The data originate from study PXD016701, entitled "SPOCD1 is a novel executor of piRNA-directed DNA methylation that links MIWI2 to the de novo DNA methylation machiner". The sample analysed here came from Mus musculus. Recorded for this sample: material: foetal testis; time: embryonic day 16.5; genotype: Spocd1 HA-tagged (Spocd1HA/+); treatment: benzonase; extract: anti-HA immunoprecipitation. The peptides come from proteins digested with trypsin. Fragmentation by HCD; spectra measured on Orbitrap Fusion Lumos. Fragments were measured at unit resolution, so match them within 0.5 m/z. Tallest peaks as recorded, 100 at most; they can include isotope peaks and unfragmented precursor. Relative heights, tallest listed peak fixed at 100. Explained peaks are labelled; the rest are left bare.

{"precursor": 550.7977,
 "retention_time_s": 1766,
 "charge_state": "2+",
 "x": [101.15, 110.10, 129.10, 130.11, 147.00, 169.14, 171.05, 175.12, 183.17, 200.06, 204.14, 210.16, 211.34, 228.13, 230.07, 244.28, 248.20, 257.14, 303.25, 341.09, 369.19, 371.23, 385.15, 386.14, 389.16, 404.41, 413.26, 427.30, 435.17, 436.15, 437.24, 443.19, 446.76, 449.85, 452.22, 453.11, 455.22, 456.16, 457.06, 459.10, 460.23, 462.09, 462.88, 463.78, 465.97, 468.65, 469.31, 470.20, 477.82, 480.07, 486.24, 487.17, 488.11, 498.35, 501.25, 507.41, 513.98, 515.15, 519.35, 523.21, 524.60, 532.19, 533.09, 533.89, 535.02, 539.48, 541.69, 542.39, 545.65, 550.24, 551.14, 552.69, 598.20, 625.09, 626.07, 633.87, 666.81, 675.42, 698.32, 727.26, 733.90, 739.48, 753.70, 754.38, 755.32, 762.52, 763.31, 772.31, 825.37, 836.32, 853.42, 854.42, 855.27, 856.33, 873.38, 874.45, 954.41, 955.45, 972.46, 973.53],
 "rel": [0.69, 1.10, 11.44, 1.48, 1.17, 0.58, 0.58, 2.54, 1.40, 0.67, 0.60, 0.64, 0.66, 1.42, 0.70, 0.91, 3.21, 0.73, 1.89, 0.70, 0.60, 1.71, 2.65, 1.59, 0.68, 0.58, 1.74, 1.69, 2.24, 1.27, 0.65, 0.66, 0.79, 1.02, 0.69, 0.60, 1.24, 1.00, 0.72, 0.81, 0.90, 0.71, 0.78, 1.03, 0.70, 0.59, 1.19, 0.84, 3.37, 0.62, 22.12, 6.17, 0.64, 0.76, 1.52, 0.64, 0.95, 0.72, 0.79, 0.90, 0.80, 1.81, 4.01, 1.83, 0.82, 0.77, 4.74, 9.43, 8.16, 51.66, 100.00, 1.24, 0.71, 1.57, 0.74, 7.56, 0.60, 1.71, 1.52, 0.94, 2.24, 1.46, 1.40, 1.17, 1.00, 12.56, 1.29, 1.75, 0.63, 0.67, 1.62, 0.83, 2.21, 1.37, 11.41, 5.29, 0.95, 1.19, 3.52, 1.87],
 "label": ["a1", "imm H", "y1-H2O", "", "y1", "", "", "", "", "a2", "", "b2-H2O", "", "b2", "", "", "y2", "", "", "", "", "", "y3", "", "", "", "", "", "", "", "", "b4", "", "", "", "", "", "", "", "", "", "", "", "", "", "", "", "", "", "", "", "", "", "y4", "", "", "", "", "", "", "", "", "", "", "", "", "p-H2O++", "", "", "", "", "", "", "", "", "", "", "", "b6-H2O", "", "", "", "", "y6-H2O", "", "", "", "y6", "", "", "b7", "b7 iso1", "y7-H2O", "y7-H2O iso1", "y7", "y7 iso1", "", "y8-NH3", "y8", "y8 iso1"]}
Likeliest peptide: KVTNC(cam)LHTK [99%]
Modifications: carbamidomethylation on C5
Calculated monoisotopic mass: 1099.5808 Da
Precursor error: +0.0 ppm
Intensity explained: 18%
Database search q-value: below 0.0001
From protein: RCC1 and BTB domain-containing protein 1 (Rcbtb1, Q6NXM2)
Location: 173-181
Protein's organism: Mus musculus
Stretches of unproven order: none